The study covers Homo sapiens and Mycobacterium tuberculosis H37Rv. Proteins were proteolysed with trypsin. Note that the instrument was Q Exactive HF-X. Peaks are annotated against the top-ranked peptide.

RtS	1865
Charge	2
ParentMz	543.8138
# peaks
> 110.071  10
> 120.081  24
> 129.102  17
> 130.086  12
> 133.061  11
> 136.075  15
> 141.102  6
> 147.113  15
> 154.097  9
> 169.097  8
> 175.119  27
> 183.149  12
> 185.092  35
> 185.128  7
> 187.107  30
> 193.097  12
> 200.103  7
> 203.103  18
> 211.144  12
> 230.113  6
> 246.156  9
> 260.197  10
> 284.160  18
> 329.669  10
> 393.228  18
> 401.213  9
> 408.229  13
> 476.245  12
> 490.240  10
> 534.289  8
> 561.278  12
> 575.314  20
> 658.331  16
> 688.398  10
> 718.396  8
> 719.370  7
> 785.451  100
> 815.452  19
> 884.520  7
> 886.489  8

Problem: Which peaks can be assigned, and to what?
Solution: 175.12 [y1 +R], 246.16 [y2 +A], 476.25 [y4 +TE], 575.31 [y5 +V], 688.40 [y6 +L], 785.45 [y7 +P], 393.23 [y7(2+)], 884.52 [y8 +V], 203.10 [b2 +TT], 185.09 [b2-18], 284.16 [b3-18], 183.15 [internal PL-28], 211.14 [internal PL]

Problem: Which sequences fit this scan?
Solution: TTVPLVTEAR
Reliability: secure

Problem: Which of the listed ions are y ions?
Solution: y1, y2, y4, y5, y6, y7 and y8.

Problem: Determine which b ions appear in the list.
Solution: b2.